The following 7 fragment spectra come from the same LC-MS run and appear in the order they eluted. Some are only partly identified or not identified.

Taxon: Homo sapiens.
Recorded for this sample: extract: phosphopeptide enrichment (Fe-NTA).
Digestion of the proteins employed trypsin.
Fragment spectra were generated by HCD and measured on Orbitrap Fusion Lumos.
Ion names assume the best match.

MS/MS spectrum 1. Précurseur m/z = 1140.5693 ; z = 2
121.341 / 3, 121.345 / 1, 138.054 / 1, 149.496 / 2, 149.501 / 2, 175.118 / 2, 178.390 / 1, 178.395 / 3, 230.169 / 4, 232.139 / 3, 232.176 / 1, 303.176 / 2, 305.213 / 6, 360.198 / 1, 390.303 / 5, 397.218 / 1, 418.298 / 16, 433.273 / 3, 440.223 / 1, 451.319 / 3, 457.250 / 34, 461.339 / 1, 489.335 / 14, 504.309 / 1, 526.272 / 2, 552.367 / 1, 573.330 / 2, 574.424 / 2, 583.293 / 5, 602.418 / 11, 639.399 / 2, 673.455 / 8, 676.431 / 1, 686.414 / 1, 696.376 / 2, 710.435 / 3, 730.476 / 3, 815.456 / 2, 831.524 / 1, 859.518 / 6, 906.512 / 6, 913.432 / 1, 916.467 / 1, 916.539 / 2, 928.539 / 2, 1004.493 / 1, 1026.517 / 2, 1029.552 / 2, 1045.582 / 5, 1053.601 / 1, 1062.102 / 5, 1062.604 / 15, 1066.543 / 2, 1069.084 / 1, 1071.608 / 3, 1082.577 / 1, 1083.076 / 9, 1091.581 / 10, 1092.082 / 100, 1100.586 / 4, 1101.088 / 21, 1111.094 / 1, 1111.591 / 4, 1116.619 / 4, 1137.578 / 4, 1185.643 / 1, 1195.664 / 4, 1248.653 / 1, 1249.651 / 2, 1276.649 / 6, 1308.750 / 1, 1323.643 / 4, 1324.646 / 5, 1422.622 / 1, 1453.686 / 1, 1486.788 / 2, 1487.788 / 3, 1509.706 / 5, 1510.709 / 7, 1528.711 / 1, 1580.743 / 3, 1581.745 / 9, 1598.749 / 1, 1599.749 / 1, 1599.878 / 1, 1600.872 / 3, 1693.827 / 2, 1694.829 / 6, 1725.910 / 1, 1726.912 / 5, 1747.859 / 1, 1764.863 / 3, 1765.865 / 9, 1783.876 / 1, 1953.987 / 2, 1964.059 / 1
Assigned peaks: 175.118 y1; 232.139 y2; 303.176 y3; 305.213 whole tag; 360.198 y4; 390.303 a1; 418.298 b1; 440.223 y5-NH3; 457.250 y5; 461.339 a2; 489.335 b2; 526.272 y6-H3PO4; 574.424 a3; 583.293 y7-H3PO4; 602.418 b3; 673.455 b4; 696.376 y8-H3PO4; 730.476 b5; 831.524 a6; 859.518 b6; 906.512 y10-H3PO4; 916.539 b7; 1004.493 y10; 1045.582 b8; 1066.543 y11-H3PO4; 1091.581 parent-H3PO4²⁺; 1116.619 b9; 1137.578 y12-H3PO4; 1248.653 a10; 1249.651 a10 iso1; 1276.649 b10; 1323.643 y14-H3PO4; 1324.646 y14-H3PO4 iso1; 1486.788 b12; 1487.788 b12 iso1; 1509.706 y16-H3PO4; 1510.709 y16-H3PO4 iso1; 1580.743 y17-H3PO4; 1599.878 b13; 1693.827 y18-H3PO4; 1725.910 b15-H3PO4; 1764.863 y19-H3PO4
Peptide candidates: {"[TMTpro]-LALAGEGEAC[Carbamidomethyl]PLLGS[Phospho]PGAGR": 0.99}
Mods: a TMTpro tag on the N-terminus, carbamidomethylation on C10 and phosphorylation on S15

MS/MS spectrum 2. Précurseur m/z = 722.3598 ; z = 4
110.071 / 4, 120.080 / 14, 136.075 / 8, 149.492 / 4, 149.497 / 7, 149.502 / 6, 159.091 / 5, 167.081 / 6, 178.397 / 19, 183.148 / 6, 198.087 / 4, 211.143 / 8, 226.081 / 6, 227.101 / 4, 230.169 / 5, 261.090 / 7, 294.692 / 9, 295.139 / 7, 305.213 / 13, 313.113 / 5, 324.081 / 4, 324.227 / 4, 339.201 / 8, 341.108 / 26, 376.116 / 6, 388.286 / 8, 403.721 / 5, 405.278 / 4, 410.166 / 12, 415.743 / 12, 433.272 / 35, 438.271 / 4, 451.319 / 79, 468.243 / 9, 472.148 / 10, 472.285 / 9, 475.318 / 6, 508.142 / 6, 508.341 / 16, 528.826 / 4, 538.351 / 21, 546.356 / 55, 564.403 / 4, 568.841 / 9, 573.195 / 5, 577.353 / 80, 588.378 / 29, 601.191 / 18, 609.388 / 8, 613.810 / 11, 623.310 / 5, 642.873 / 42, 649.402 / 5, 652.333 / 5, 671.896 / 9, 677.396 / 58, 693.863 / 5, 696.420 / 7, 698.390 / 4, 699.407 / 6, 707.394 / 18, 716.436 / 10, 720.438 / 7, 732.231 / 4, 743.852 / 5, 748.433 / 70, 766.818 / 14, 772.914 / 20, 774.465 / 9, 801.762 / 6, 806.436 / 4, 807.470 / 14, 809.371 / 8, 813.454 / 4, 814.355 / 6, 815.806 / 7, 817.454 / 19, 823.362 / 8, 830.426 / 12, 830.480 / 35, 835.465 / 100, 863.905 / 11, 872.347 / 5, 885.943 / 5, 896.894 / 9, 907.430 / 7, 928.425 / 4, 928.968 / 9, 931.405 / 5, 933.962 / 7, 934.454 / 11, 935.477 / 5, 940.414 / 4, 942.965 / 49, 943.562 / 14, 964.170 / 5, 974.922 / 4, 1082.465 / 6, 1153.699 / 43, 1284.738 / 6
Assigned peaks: 110.071 Imm-H; 183.148 internal PL-CO; 211.143 internal PL; 261.090 internal ME; 294.692 y2²⁺; 305.213 whole tag; 324.227 internal PLI; 376.116 internal DME; 405.278 a1; 415.743 y4²⁺; 433.272 b1; 438.271 internal PLIN; 451.319 y1; 472.285 y5²⁺; 508.142 internal PS[Phospho]QD; 528.826 y6²⁺; 546.356 b2; 568.841 y7-NH3²⁺; 577.353 y7²⁺; 588.378 y2; 642.873 y8²⁺; 649.402 a3; 677.396 b3; 698.390 y9-H2O²⁺; 699.407 y3-NH3; 707.394 y9²⁺; 716.436 y3; 720.438 a4; 748.433 b4; 772.914 y10²⁺; 807.470 a5; 813.454 y4-NH3; 817.454 b5-H2O; 830.426 y11²⁺; 830.480 y4; 835.465 b5; 885.943 y12-NH3²⁺; 928.968 y13-H3PO4²⁺; 943.562 y5; 1153.699 y7; 1284.738 y8
Peptide candidates: {"[TMTpro]-QLMASPS[Phospho]QDMEMPLINQHK[TMTpro]": 0.95}
Mods: a TMTpro tag on the N-terminus, phosphorylation on S7 and a TMTpro tag on K19

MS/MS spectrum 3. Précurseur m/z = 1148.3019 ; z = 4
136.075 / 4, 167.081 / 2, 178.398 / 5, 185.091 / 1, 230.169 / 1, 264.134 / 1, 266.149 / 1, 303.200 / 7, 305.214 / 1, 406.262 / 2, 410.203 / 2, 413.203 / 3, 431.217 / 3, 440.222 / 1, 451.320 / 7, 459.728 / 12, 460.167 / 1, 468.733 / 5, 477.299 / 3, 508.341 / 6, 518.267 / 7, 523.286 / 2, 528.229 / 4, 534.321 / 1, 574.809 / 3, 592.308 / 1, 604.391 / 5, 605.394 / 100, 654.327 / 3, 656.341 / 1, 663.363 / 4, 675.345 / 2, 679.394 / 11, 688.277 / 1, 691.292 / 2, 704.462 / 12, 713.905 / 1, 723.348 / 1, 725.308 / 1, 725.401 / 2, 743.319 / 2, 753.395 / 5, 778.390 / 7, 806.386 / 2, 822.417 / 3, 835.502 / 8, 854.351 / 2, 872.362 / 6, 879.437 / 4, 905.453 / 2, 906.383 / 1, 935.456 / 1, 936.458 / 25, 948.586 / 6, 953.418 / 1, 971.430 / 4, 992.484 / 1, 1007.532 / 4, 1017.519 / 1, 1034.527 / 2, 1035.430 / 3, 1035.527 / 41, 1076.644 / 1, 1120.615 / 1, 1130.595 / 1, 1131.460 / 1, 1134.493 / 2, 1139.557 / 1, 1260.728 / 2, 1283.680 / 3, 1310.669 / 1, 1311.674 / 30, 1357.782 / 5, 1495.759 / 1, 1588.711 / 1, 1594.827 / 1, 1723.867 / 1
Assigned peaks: 136.075 Imm-Y; 167.081 internal PS-H2O; 185.091 internal PS; 303.200 y3²⁺; 305.214 whole tag; 406.262 b1; 410.203 internal PPSQ; 413.203 internal PSVE; 451.320 y1; 460.167 internal EDSQ; 477.299 b2; 508.341 y2; 523.286 internal PPSQL; 528.229 internal PSVED; 534.321 b3; 605.394 y3; 654.327 internal PPSQLM; 656.341 internal PSQLMV; 663.363 b4; 679.394 y10²⁺; 704.462 y4; 713.905 y11-H3PO4²⁺; 778.390 b5; 835.502 y5; 879.437 b6; 936.458 b7; 948.586 y6; 1007.532 a8; 1017.519 b8-H2O; 1035.527 b8; 1076.644 y7; 1130.595 b9-H2O; 1260.728 y9; 1283.680 a10; 1311.674 b10; 1357.782 y10; 1495.759 b12; 1594.827 b13; 1723.867 b14
Peptide candidates: {"[TMTpro]-TAGEDTGVIYPSVEDSQEVC[Carbamidomethyl]TTSFSTS[Phospho]PPSQLMVPGK[TMTpro]": 0.75, "[TMTpro]-TAGEDTGVIYPSVEDS[Phospho]QEVC[Carbamidomethyl]TTSFSTSPPSQLMVPGK[TMTpro]": 0.05, "[TMTpro]-TAGEDTGVIYPSVEDSQEVC[Carbamidomethyl]TTSFS[Phospho]TSPPSQLMVPGK[TMTpro]": 0.05, "[TMTpro]-TAGEDTGVIYPSVEDSQEVC[Carbamidomethyl]TTS[Phospho]FSTSPPSQLMVPGK[TMTpro]": 0.05}

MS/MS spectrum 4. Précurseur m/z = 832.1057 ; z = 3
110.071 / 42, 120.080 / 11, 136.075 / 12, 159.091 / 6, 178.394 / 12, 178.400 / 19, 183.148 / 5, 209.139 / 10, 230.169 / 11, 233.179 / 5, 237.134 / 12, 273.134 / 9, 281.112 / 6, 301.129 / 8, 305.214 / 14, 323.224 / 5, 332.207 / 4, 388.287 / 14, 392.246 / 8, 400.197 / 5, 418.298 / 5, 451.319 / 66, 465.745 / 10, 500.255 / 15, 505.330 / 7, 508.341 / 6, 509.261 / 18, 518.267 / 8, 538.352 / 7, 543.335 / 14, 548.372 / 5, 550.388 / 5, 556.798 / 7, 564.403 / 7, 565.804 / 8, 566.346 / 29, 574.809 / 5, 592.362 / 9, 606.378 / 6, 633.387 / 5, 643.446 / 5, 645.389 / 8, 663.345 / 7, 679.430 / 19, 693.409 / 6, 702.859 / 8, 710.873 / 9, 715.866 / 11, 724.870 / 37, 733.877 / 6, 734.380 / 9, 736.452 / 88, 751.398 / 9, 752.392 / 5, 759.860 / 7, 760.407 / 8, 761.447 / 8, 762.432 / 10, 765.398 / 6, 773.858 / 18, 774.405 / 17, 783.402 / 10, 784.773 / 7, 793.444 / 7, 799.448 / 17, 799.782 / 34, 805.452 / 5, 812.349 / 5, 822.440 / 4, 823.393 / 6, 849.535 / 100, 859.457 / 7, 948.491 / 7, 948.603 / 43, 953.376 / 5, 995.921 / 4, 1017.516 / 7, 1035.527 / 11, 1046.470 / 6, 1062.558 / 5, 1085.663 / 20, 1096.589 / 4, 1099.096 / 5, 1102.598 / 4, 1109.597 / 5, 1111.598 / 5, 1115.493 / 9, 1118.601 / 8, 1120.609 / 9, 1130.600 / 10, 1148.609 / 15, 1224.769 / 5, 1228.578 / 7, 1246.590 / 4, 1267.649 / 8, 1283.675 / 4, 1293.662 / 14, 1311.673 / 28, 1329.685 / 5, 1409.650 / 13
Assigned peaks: 110.071 Imm-H; 136.075 Imm-Y; 209.139 internal HV-CO; 237.134 internal HV; 273.134 internal YH-CO; 301.129 internal YH; 305.214 whole tag; 392.246 b1; 400.197 internal YHV; 451.319 y1; 505.330 b2; 543.335 y7²⁺; 566.346 y2; 592.362 b3; 679.430 y3; 693.409 b4; 724.870 b11-H3PO4²⁺; 736.452 y4; 762.432 b5-H3PO4; 773.858 b11²⁺; 774.405 b12-H3PO4²⁺; 799.448 parent-H3PO4³⁺; 799.782 parent-H3PO4³⁺ iso1; 823.393 b12²⁺; 849.535 y5; 859.457 b14-H3PO4²⁺; 948.491 b7-H3PO4; 948.603 y6; 1035.527 b8-H3PO4; 1046.470 b7; 1085.663 y7; 1115.493 b8-H2O; 1148.609 b9-H3PO4; 1228.578 b9-H2O; 1246.590 b9; 1311.673 b10-H3PO4; 1409.650 b10
Peptide candidates: {"[TMTpro]-SLSTS[Phospho]GESLYHVLGLDK[TMTpro]": 0.95}
Mods: a TMTpro tag on the N-terminus, phosphorylation on S5 and a TMTpro tag on K17

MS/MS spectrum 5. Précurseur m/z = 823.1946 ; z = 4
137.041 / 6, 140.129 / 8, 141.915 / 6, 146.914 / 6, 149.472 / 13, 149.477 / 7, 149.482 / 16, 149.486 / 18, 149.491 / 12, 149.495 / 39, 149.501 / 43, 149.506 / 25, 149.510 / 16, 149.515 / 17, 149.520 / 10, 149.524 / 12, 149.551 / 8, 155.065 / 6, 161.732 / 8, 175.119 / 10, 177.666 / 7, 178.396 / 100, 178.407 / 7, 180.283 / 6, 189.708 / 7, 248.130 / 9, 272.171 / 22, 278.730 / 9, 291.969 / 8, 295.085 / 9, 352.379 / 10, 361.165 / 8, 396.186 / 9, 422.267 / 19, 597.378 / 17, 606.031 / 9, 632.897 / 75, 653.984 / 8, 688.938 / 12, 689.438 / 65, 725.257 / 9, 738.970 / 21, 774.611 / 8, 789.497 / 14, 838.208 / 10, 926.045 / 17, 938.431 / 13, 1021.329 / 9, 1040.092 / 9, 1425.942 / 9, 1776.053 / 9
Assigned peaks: 175.119 y1; 272.171 y2; 597.378 b7²⁺; 632.897 b8²⁺; 689.438 b9²⁺; 738.970 b10²⁺; 789.497 b11²⁺; 926.045 b14²⁺; 938.431 y8; 1040.092 b16²⁺
Peptide candidates: {"[TMTpro]-K[TMTpro]GGGTALAIVTSGELDSSVTEVLGS[Phospho]PR": 0.60, "[TMTpro]-K[TMTpro]GGGTALAIVTSGELDSSVT[Phospho]EVLGSPR": 0.15, "[TMTpro]-K[TMTpro]GGGTALAIVTSGELDS[Phospho]SVTEVLGSPR": 0.05}

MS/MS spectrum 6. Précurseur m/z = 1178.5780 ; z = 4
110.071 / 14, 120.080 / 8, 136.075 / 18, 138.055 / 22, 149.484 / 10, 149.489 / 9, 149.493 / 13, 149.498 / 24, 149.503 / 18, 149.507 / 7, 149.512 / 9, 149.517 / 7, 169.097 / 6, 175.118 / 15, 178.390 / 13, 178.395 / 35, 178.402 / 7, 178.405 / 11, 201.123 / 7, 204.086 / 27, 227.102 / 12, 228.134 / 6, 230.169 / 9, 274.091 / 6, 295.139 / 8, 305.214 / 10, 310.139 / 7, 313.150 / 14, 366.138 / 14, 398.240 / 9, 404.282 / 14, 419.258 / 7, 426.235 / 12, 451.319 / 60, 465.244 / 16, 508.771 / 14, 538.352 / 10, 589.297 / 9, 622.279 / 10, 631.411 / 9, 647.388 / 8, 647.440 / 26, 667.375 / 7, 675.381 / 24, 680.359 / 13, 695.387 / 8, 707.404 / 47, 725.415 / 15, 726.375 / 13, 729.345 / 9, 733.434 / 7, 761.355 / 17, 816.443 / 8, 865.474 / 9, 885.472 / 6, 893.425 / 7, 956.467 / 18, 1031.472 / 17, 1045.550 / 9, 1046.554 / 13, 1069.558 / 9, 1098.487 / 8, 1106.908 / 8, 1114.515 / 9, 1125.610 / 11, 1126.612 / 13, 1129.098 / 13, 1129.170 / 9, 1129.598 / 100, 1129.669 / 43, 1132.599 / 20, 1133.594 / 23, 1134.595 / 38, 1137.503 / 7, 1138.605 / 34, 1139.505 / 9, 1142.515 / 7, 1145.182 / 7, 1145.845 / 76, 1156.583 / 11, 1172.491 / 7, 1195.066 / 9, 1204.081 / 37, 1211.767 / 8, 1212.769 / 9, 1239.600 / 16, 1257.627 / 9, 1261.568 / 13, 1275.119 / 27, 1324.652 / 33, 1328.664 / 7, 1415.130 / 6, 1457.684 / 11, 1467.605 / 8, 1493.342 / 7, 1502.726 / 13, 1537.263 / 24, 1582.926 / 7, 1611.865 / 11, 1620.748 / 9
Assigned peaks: 110.071 Imm-H; 136.075 Imm-Y; 295.139 internal PTN-H2O; 305.214 whole tag; 313.150 internal PTN; 398.240 internal NIVA; 404.282 b1; 426.235 internal PTNI; 451.319 y1; 707.404 b4-H3PO4; 726.375 y3; 956.467 y5; 1031.472 b6; 1069.558 y6; 1114.515 b7-H2O; 1156.583 y7; 1195.066 y19-H2O²⁺; 1204.081 y19²⁺; 1239.600 y20²⁺; 1257.627 y8; 1261.568 b8; 1275.119 y21²⁺; 1324.652 y22²⁺; 1328.664 y9; 1457.684 b10-H2O; 1502.726 y11; 1537.263 y26²⁺; 1620.748 b11-H2O
Peptide candidates: {"[TMTpro]-VYGT[Phospho]PETELTYPTNIVAAPLAEEEHVSSATSITEC[Carbamidomethyl]DK[TMTpro]": 0.85}
Mods: a TMTpro tag on the N-terminus, phosphorylation on T4, carbamidomethylation on C35 and a TMTpro tag on K37

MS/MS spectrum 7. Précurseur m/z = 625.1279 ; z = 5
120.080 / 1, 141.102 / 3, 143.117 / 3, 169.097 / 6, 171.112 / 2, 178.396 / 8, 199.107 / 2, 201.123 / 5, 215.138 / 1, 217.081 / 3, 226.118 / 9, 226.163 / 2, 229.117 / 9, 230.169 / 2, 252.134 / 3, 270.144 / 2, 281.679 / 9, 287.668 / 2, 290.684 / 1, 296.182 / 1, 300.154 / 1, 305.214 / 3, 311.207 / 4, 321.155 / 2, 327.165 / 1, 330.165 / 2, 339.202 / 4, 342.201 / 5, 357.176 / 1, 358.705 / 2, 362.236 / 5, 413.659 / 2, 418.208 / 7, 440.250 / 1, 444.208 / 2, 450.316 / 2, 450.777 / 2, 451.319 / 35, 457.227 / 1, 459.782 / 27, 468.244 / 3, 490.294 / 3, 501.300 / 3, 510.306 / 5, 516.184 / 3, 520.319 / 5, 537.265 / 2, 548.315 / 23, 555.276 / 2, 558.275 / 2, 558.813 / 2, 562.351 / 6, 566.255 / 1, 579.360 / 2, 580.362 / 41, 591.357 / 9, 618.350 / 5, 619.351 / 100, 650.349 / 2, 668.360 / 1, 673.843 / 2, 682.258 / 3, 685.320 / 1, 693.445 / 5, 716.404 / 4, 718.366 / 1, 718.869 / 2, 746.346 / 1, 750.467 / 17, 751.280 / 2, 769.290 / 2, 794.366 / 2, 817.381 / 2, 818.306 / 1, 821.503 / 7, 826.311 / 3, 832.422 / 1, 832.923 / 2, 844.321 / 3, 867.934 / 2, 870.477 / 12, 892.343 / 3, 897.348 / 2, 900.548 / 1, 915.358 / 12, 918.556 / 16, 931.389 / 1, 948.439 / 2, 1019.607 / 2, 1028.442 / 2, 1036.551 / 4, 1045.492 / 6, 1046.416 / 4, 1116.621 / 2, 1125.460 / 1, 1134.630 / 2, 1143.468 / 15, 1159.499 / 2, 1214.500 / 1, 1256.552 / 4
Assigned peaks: 141.102 internal AP-CO; 143.117 internal GL-CO; 169.097 internal AP; 171.112 internal GL; 199.107 internal TP; 201.123 internal LD-CO; 217.081 internal DT; 226.118 internal PAG; 226.163 y1²⁺; 229.117 internal LD; 252.134 internal PPG; 270.144 internal TPA; 281.679 y2-H2O²⁺; 290.684 y2²⁺; 300.154 internal ALD; 305.214 whole tag; 327.165 internal TPAG; 330.165 internal LDT; 339.202 internal PAGL; 342.201 internal LDL; 357.176 internal GALD; 362.236 b1; 450.777 y6-H2O²⁺; 451.319 y1; 457.227 internal DLLD; 459.782 y6²⁺; 468.244 internal PAGLE; 501.300 y7-H2O²⁺; 510.306 y7²⁺; 516.184 internal PPGPS[Phospho]; 520.319 a2; 548.315 b2; 558.813 y8-H2O²⁺; 562.351 y2-H2O; 580.362 y2; 591.357 a3; 619.351 b3; 693.445 y3; 716.404 b4; 750.467 y4; 821.503 y5; 870.477 b6; 900.548 y6-H2O; 918.556 y6; 1019.607 y7; 1036.551 b8-H3PO4; 1116.621 y8-H2O; 1134.630 y8
Peptide candidates: {"[TMTpro]-GWAPPGPS[Phospho]PSSGALDLLDTPAGLEK[TMTpro]": 0.80, "[TMTpro]-GWAPPGPSPSS[Phospho]GALDLLDTPAGLEK[TMTpro]": 0.10, "[TMTpro]-GWAPPGPSPS[Phospho]SGALDLLDTPAGLEK[TMTpro]": 0.10}